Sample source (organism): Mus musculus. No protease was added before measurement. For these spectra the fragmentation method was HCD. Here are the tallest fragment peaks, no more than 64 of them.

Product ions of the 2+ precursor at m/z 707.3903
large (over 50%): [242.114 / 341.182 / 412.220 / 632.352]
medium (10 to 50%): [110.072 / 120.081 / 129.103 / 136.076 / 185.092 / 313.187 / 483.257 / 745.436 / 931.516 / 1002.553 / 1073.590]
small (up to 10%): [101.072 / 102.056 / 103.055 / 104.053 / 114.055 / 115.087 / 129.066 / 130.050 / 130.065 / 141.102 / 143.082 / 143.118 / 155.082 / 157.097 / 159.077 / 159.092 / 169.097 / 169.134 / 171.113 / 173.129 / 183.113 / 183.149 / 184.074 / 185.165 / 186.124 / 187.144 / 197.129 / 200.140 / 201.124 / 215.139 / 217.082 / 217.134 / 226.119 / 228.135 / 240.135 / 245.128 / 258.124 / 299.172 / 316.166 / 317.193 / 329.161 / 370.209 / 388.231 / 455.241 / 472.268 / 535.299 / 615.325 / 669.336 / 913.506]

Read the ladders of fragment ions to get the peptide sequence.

The precursor m/z of 707.3903 at charge 2+ translates to a neutral mass of 1412.766 Da.

y series, C-terminal end first, starting from the mass of water plus a proton (19.018):
y 317.193: +298.175 = a gap, left open
y 388.231: +71.038 = A
y 535.299: +147.068 = F
y 632.352: +97.053 = P
y 745.436: +113.084 = L/I
y 931.516: +186.080 = W
y 1002.553: +71.037 = A
y 1073.590: +71.037 = A
The whole peptide (MH+) lies 340.18 above the last y ion, matching a gap, left open

The b-ion series, read from the N-terminus, with a start of 1.007 (one proton):
b1 114.055: +113.048 = A with the terminal +42.01
b2 185.092: +71.037 = A
b3 242.114: +57.022 = G
b4 341.182: +99.068 = V
b5 412.220: +71.038 = A
b6 483.257: +71.037 = A
b7 669.336: +186.079 = W

Reading, N- to C-terminus: (+42.01)-AAGVAAWLPFA<gap 298.175> (unresolved stretches are given as masses). L is written for L/I.

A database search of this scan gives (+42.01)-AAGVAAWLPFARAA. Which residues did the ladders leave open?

- RAA: calculated 298.175, observed 298.175
Its calculated mass is 1412.756 Da, and the precursor gives 1412.766.

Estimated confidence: very high
Interpreted peaks: 242.114 = b3, 632.352 = y6, 341.182 = b4, 412.220 = b5, 1073.590 = y10, 931.516 = y8, 483.257 = b6, 120.081 = immonium F, 185.092 = b2, 1002.553 = y9, 745.436 = y7, 313.187 = a4, 159.092 = immonium W, 228.135 = internal AGV, 669.336 = b7, 299.172 = internal AGVA, 615.325 = y6-17, 329.161 = internal AAW, 317.193 = y3, 157.097 = a2, 129.066 = internal AG, 101.072 = internal AG-28, 472.268 = internal PFAR, 114.055 = b1, 171.113 = internal VA, 388.231 = y4, 143.082 = y2-18, 217.134 = internal PF-28, 143.118 = internal VA-28, 258.124 = internal AW, 245.128 = internal PF, 316.166 = internal PFA, 535.299 = y5